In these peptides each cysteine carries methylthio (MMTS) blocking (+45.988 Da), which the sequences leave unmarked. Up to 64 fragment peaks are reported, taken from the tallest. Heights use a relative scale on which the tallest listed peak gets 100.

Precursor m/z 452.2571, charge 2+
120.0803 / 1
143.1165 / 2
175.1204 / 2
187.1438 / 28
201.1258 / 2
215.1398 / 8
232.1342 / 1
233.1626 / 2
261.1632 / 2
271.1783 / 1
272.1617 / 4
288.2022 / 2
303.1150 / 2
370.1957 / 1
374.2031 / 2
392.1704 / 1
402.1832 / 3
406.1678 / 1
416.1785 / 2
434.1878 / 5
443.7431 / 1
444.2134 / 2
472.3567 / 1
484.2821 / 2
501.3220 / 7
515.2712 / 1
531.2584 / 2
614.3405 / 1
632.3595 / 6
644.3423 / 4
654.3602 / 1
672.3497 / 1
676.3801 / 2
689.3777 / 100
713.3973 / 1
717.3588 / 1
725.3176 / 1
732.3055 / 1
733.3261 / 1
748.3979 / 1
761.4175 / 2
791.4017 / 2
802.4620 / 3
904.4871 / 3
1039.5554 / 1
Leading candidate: TLGMNVIR 0.99
PTMs: none
Molecular formula: C38H70N12O11S
Monoisotopic mass: 902.5008 Da
Matched intensity: 76%
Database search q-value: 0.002
What each peak is: 175.1204 y1 | 288.2022 y2 | 501.3220 y4 | 632.3595 y5 | 689.3777 y6 | 802.4620 y7 | 215.1398 b2 | 272.1617 b3 | 271.1783 y2-NH3 | 484.2821 y4-NH3 | 672.3497 y6-NH3 | 187.1438 a2 | 443.7431 p-NH3²⁺ | 303.1150 GMN internal | 402.1832 GMNV internal

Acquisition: Cleavage enzyme: trypsin. The instrument was TripleTOF 5600.